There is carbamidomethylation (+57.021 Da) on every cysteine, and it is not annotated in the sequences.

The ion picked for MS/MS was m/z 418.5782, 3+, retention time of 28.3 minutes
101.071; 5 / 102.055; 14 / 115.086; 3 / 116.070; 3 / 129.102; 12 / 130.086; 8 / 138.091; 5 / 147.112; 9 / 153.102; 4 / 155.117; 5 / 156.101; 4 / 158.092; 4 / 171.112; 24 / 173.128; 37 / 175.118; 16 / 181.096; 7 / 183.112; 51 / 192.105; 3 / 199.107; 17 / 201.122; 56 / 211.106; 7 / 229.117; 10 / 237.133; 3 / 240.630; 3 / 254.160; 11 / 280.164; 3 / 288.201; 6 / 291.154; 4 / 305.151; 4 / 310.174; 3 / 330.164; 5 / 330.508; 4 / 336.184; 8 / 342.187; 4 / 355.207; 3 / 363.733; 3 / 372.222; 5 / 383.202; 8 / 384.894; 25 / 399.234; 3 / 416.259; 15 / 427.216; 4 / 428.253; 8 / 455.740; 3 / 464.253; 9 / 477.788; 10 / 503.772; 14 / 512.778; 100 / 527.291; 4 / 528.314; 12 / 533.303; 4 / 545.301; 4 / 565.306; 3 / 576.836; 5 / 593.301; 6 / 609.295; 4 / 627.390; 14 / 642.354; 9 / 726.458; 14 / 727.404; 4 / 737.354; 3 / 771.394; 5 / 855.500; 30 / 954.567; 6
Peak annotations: 101.071: immonium Q, 102.055: immonium E, 129.102: y1-H2O, 130.086: y1-NH3, 138.091: y2^2, 147.112: y1, 171.112: a2, 181.096: b2-H2O, 199.107: b2, 330.164: int. TVE, 363.733: y6^2, 372.222: y3, 384.894: y10^3, 427.216: int. PTVE, 428.253: y7^2, 477.788: y8^2, 528.314: y9^2, 545.301: b10-H2O^2, 576.836: y10^2, 627.390: y5, 726.458: y6, 855.500: y7, 954.567: y8
ID: TPTVEVVRPQK (secure)
Precursor error: -0.9 ppm | Share of listed intensity explained: 35% | Bond coverage: 9 of 10 | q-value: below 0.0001 | Protein's organism: Sparus aurata | Precursor neutral mass: 1252.713 Da | Stretches of unproven order: V7-R8

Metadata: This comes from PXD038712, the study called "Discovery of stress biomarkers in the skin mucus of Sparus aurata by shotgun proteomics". The analysed material came from Sparus aurata. Sample conditions: material: skin mucus; treatment: hypoxia. Digest: trypsin. These spectra were measured on Q Exactive.